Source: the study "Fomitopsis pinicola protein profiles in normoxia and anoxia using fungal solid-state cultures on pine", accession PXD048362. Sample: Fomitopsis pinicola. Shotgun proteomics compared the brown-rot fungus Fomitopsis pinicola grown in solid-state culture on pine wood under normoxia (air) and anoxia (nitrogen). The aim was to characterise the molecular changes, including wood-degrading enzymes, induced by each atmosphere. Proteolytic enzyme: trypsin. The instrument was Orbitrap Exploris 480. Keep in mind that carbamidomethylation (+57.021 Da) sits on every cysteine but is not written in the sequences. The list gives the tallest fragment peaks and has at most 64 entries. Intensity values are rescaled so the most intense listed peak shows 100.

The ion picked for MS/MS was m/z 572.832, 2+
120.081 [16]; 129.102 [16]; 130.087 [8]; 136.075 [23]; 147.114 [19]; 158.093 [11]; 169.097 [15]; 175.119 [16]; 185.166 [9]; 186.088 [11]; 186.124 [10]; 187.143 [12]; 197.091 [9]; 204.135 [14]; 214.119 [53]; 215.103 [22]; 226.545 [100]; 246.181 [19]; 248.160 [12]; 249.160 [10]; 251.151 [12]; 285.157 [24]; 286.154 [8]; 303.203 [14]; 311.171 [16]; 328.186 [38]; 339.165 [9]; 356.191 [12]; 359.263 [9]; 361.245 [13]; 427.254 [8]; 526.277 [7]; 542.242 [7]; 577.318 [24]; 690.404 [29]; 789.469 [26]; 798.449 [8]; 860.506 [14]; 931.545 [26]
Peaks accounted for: 129.102 [y1-H2O], 130.087 [y1-NH3], 147.114 [y1], 158.093 [internal NA-CO], 186.088 [internal NA], 186.124 [a2], 197.091 [b2-NH3], 214.119 [b2], 248.160 [y2], 285.157 [b3], 339.165 [b4-NH3], 356.191 [b4], 361.245 [y3], 577.318 [y5], 690.404 [y6], 789.469 [y7], 860.506 [y8], 931.545 [y9]
Top candidate: VNAAVLSEITK (strong) / VNAAVLSELTK (very weak)
Leucine and isoleucine cannot be told apart here.
Modifications: none
Chemical formula: C50H89N13O17
Order not fixed by the main ion series: V1-N2, S7-E8